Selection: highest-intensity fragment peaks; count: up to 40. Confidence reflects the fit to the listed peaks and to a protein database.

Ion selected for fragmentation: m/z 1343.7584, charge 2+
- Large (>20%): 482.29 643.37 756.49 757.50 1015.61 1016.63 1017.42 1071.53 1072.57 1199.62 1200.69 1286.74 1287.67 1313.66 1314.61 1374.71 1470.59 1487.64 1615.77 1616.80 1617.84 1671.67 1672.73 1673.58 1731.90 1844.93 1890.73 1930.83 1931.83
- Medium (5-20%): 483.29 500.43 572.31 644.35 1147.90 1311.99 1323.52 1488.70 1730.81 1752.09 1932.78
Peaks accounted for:
482.29: y(4)+
483.29: y(4)+ isotope
572.31: b(3)+
643.37: b(4)+
644.35: b(4)+ isotope
756.49: b(5)+
757.50: b(5)+ isotope
1015.61: y(9)+
1016.63: y(9)+ isotope
1071.53: b(8)+
1072.57: b(8)+ isotope
1199.62: y(11)+
1286.74: y(12)+
1287.67: y(12)+ isotope
1313.66: b(10)+
1314.61: b(10)+ isotope
1470.59: b(12)-NH3+
1487.64: b(12)+
1488.70: b(12)+ isotope
1615.77: y(15)+
1671.67: b(14)+
1730.81: y(16)+
1930.83: y(18)+
Candidate: [TMT6plex]-DNLAISLDNQSSPSPPLLIPPLR (90%)
Mods: a TMT 6/10/11-plex tag on the N-terminus | Calculated monoisotopic mass: 2685.4904 Da | Precursor mass error: +4.4 ppm | Matched intensity: 58% | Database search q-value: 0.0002 | Source protein: Ral GTPase-activating protein subunit alpha-2 (Ralgapa2, A3KGS3) | Location: 969-991

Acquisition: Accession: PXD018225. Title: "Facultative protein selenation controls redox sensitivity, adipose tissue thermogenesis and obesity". The sample originates from Mus musculus. The proteins underwent trypsin digestion. Mass spectrometer: LTQ Orbitrap Velos. Fragmentation method: CID. Expect fragment mass errors of up to 0.5 m/z.